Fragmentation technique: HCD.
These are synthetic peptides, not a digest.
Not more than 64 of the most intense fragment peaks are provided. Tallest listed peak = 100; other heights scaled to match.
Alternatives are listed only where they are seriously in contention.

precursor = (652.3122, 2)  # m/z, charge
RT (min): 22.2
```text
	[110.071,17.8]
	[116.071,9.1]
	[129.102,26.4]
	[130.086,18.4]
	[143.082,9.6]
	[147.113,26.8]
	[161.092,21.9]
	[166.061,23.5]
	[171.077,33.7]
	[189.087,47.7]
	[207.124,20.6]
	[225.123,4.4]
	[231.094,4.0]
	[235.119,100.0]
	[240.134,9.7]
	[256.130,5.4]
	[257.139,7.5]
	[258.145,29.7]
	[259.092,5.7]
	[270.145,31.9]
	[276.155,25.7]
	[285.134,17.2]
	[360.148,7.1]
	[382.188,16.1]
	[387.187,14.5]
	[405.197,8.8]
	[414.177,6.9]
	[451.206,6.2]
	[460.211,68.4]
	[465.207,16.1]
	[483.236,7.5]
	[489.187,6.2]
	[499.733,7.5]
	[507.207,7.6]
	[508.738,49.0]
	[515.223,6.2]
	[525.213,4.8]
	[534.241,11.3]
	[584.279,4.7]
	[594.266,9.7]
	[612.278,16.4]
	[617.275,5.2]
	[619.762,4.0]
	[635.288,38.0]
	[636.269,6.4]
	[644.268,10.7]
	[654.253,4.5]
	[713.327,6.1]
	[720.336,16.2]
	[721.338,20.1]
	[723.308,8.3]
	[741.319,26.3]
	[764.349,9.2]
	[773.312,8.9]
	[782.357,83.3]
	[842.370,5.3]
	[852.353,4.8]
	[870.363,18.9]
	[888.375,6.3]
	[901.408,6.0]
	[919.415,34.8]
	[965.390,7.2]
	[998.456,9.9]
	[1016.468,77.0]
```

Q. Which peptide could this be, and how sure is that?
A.
  STVPHFTEEEK: high

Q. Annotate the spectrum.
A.
mz,ion
110.071,H immonium
129.102,y1-H2O
130.086,y1-NH3
147.113,y1
161.092,a2
171.077,b2-H2O
189.087,b2
207.124,internal PH-CO
235.119,internal PH
257.139,internal HF-CO
258.145,y2-H2O
259.092,internal EE
270.145,b3-H2O
276.155,y2
285.134,internal HF
382.188,internal PHF
387.187,y3-H2O
405.197,y3
451.206,y7-H2O²⁺
460.211,y7²⁺
483.236,internal PHFT
499.733,y8-H2O²⁺
507.207,internal FTEE
508.738,y8²⁺
515.223,internal HFTE
534.241,y4
612.278,internal PHFTE
617.275,y5-H2O
635.288,y5
741.319,internal PHFTEE
764.349,y6-H2O
782.357,y6
901.408,y7-H2O
919.415,y7
998.456,y8-H2O
1016.468,y8

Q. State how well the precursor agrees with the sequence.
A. Since the calculated m/z is 652.3119, the error works out to +0.5 ppm.